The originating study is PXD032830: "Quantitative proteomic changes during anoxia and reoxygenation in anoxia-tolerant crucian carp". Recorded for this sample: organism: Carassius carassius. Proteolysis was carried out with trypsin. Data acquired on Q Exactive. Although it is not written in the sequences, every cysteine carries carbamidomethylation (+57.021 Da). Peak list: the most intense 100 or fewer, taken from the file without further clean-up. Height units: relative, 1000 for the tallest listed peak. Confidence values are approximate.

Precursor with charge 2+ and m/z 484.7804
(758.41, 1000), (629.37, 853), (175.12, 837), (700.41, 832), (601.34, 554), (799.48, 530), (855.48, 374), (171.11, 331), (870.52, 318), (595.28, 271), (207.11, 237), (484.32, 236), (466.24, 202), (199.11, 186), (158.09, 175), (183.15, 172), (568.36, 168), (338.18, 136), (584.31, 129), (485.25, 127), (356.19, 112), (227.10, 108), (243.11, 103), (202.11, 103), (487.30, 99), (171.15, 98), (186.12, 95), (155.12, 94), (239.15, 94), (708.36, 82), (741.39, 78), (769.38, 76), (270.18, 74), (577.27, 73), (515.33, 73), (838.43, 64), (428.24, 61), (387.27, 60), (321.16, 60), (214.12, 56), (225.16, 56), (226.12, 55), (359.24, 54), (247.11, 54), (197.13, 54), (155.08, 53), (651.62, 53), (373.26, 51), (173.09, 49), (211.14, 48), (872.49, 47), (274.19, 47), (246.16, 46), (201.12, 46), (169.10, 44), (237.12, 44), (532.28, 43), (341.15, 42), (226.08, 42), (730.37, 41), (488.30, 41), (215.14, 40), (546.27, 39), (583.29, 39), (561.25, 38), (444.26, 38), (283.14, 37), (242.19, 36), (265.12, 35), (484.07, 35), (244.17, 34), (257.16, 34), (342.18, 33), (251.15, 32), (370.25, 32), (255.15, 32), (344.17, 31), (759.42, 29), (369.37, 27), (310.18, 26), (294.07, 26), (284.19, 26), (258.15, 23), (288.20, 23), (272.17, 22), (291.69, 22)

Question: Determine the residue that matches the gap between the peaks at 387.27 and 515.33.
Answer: The spacing comes out at 128.06. That corresponds to glutamine (Q), residue mass 128.06.

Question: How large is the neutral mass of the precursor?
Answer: 967.546 Da, from (m/z − 1.00728) × 2.

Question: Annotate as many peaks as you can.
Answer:
ion	m/z
y1	175.12
y2	274.19
y3	387.27
y4	515.33
y5	629.37
y6	758.41
y7	855.48
y7^2+	428.24
b2	211.14
y1-NH3	158.09
y2-NH3	257.16
y3-NH3	370.25
y6-NH3	741.39
y7-NH3	838.43
a2	183.15
internal-PEN	341.15
internal-NQL	356.19
y6 iso1	759.42

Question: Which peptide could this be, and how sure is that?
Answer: LPENQLVR
Probability correct: 99%

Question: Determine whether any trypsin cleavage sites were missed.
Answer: The peptide contains none.

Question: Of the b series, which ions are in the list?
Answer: b2.

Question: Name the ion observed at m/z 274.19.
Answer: The peak at m/z 274.19 is y2: the last 2 residues (VR), charge 1+.